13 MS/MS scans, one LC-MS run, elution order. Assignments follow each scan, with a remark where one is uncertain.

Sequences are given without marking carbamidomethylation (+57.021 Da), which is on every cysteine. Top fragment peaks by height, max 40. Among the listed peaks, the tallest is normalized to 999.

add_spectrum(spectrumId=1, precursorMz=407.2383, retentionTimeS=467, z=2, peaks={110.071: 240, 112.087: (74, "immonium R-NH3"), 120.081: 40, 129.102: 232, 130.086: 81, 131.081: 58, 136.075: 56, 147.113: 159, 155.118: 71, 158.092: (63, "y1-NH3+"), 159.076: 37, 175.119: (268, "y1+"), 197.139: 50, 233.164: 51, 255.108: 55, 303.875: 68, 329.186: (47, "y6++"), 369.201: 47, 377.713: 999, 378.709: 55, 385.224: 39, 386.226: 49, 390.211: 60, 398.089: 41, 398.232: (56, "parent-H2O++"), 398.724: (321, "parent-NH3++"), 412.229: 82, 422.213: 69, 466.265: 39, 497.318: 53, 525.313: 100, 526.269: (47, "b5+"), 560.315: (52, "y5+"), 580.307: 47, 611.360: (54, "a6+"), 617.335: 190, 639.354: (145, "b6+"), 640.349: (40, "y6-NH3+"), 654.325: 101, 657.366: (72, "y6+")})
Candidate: RPGNTLR, 55%

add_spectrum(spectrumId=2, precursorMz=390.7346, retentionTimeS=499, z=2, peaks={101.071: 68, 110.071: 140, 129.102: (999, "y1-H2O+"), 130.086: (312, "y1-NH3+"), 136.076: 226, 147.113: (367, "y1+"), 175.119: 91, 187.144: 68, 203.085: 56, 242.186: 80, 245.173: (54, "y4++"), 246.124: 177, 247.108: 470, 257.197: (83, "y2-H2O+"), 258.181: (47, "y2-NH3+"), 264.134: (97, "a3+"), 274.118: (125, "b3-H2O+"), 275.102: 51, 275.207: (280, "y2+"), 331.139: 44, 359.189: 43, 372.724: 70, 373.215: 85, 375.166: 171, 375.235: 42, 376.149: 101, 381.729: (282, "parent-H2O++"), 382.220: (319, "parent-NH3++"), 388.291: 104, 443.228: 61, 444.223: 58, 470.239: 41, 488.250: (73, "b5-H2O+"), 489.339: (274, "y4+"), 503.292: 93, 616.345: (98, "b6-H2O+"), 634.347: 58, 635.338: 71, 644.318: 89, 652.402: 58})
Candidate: GSFLTKK, 35% or SFGTLKK, 25%

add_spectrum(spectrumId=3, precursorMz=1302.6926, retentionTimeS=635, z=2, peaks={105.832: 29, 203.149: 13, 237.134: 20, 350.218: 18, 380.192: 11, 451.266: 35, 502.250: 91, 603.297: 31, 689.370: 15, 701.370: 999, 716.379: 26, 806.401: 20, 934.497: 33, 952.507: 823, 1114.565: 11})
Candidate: no confident match

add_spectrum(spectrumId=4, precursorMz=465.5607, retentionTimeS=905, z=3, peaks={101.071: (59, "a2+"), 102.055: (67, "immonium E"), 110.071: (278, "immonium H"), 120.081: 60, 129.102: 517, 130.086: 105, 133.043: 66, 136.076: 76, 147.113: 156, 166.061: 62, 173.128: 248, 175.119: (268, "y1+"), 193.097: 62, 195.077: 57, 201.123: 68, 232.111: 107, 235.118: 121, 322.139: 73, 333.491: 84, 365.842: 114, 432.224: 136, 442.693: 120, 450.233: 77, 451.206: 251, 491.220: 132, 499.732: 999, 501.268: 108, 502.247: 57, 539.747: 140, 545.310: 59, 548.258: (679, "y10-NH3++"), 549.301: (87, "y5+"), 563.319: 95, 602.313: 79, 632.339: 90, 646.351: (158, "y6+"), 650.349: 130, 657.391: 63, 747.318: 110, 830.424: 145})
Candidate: GAPGAEHEPSLSSR, 60%

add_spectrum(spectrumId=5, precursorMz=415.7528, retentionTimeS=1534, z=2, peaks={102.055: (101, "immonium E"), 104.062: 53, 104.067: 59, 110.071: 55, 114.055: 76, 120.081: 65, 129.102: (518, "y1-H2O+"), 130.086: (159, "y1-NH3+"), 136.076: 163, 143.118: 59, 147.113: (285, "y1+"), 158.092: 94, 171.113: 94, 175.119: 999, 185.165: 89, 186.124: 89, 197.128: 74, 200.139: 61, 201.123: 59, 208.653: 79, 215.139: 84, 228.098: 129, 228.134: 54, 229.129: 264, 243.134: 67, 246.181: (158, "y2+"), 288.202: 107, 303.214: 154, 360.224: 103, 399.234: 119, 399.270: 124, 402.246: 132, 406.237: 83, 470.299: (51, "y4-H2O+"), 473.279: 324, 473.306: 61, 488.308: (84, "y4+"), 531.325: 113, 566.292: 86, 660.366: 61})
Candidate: KVDELVK, 60%

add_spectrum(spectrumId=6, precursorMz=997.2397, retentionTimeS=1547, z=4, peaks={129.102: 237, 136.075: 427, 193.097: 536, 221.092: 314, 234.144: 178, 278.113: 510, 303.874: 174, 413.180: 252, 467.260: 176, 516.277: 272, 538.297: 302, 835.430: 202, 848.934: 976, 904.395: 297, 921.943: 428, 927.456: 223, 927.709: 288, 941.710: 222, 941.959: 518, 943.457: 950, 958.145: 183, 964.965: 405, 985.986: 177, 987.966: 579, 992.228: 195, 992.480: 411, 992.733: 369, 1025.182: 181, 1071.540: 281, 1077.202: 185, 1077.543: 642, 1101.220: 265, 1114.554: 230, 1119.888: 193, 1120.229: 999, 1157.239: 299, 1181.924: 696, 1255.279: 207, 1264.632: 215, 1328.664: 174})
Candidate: no reliable match

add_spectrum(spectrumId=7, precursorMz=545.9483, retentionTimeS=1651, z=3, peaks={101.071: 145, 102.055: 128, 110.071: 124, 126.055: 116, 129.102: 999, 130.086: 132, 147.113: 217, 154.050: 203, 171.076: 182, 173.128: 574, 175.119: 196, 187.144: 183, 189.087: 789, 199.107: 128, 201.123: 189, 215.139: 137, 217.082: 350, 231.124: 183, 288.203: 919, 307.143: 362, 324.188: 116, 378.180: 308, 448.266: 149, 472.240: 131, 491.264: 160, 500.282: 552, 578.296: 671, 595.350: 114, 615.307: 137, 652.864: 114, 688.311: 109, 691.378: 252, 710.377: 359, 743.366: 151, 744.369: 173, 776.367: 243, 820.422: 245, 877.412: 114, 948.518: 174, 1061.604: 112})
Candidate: unidentified

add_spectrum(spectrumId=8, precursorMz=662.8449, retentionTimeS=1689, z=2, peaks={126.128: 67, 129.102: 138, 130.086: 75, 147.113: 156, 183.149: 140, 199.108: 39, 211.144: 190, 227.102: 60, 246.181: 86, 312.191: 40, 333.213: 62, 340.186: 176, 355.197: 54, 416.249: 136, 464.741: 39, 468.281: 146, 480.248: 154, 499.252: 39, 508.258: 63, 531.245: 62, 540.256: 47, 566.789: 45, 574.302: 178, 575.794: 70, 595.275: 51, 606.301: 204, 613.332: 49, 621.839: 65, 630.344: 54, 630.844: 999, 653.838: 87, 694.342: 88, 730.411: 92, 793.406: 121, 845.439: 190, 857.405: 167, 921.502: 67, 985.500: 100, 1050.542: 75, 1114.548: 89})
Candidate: unidentified

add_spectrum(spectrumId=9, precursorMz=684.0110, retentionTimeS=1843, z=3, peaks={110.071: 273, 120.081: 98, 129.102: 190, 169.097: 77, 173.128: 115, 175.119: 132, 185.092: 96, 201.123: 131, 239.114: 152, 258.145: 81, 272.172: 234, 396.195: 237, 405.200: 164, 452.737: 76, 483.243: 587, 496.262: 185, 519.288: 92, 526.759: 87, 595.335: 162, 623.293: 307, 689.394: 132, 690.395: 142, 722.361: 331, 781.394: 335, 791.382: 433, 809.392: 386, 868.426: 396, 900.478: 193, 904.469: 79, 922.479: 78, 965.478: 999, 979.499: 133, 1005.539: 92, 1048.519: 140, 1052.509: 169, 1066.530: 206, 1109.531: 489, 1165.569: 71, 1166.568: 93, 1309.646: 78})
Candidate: not identified

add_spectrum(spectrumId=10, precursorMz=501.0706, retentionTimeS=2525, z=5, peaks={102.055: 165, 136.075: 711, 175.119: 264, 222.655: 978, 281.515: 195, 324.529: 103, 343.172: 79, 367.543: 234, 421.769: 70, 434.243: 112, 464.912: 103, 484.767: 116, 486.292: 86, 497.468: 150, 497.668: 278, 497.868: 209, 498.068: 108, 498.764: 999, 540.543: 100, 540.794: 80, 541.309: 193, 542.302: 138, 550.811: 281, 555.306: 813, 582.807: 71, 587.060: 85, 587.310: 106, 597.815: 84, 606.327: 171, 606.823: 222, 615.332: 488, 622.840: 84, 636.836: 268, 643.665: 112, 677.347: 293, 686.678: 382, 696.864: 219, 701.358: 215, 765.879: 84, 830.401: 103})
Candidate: no reliable match

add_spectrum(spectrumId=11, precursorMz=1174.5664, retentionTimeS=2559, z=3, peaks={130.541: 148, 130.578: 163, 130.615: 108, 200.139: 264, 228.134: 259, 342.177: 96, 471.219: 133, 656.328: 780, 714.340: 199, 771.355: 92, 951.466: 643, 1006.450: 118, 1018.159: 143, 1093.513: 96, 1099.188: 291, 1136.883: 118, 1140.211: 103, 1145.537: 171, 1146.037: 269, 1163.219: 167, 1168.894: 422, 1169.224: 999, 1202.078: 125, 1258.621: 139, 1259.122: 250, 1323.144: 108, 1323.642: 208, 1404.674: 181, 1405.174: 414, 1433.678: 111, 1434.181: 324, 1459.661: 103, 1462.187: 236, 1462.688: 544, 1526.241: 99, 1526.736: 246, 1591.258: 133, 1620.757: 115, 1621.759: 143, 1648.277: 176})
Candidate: no peptide assigned

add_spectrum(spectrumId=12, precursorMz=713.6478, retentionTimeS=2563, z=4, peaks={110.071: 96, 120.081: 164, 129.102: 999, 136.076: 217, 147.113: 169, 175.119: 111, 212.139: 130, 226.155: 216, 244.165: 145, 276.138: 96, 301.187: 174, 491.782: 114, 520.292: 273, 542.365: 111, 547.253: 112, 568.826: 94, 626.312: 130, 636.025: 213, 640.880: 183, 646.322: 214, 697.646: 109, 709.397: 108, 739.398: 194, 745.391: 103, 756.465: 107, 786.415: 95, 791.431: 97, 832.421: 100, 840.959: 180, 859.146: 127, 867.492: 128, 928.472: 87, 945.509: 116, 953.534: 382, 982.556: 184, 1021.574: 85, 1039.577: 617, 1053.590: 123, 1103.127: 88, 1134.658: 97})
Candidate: not identified

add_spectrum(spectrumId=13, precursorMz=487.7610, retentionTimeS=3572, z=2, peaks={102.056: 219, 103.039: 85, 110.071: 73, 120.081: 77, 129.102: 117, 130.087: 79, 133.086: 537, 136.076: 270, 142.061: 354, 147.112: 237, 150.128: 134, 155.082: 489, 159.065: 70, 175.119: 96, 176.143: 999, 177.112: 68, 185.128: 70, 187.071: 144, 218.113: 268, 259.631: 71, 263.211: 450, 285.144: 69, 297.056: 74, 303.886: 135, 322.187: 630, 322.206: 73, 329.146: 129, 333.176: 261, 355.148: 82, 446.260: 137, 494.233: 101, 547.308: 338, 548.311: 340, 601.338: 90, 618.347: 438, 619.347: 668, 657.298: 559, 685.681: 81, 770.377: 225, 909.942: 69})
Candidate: no confident match

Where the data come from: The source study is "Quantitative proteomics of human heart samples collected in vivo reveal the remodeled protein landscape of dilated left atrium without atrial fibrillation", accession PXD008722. organism=Homo sapiens. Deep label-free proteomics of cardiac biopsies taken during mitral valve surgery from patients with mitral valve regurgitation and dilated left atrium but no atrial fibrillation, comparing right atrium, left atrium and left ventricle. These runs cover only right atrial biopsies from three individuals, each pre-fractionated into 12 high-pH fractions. Sample conditions: material: right atrium biopsy; clinical group: mitral valve regurgitation; fraction: 11. Proteolysis was carried out with trypsin. Instrument: Q Exactive (fragmentation by HCD).